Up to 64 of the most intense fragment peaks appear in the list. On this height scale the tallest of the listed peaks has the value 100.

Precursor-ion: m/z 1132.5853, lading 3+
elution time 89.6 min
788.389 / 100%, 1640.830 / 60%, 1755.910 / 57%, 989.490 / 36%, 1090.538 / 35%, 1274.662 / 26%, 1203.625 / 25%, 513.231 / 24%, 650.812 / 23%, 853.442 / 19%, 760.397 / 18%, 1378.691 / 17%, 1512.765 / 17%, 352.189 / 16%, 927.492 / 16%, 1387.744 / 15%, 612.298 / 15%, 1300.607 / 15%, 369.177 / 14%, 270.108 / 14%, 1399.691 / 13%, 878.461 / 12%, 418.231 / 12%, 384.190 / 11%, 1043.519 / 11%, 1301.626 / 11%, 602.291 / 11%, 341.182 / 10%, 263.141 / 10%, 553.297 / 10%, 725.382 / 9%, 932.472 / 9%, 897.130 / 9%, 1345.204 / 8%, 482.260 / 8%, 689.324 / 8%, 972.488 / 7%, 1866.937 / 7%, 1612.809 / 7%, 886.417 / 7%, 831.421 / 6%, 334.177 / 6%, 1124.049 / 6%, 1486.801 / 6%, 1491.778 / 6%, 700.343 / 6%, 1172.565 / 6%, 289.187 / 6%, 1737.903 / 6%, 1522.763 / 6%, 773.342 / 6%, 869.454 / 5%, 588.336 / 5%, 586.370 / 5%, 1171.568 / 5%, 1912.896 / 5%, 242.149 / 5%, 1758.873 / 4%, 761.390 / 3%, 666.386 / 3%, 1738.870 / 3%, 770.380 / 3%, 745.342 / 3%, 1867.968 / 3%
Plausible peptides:
1. RGDSSVSVPSAQEVLQPGDVLALTGTQDAVEAAK	very high
Molecular formula: C143H239N41O54
Mass error: +3.7 ppm
Matched intensity: 80%
Bond coverage: 23 of 33
Source protein: Transporter (MXAN_6785, Q1CXH1)
Protein positions: 646-679
Neutral mass: 3394.734 Da
Residues whose order the peaks leave open: R1-V6, P9-S10, G18-D19, A29-V30, A32-K34
Labelled peaks: [(242.149, "int LQ"), (270.108, "int PGD"), (289.187, "y3+"), (352.189, "y7++"), (369.177, "int PGDV"), (384.190, "int PSAQ"), (418.231, "y4+"), (482.260, "int PGDVL"), (513.231, "int PSAQE"), (553.297, "int PGDVLA"), (588.336, "y6+"), (602.291, "b6+"), (612.298, "int PSAQEV"), (650.812, "b13++"), (689.324, "b7+"), (700.343, "b14++"), (760.397, "a8+"), (770.380, "b8-H2O+"), (788.389, "b8+"), (831.421, "y8+"), (869.454, "b17++"), (878.461, "y18++"), (932.472, "y9+"), (972.488, "b10+"), (989.490, "y10+"), (1043.519, "b11+"), (1090.538, "y11+"), (1171.568, "b12+"), (1172.565, "b12+ 13C"), (1203.625, "y12+"), (1274.662, "y13+"), (1300.607, "b13+"), (1345.204, "y27-H2O++"), (1387.744, "y14+"), (1399.691, "b14+"), (1486.801, "y15+"), (1512.765, "b15+"), (1640.830, "b16+"), (1738.870, "y18-NH3+"), (1755.910, "y18+"), (1866.937, "y19-NH3+")]

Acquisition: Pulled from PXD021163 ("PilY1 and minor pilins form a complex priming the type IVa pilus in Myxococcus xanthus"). The biological material was derived from Myxococcus xanthus DK 1622. Sample details: strain: DK1622 derivative. Proteins were proteolysed with trypsin. Data acquired on Q Exactive.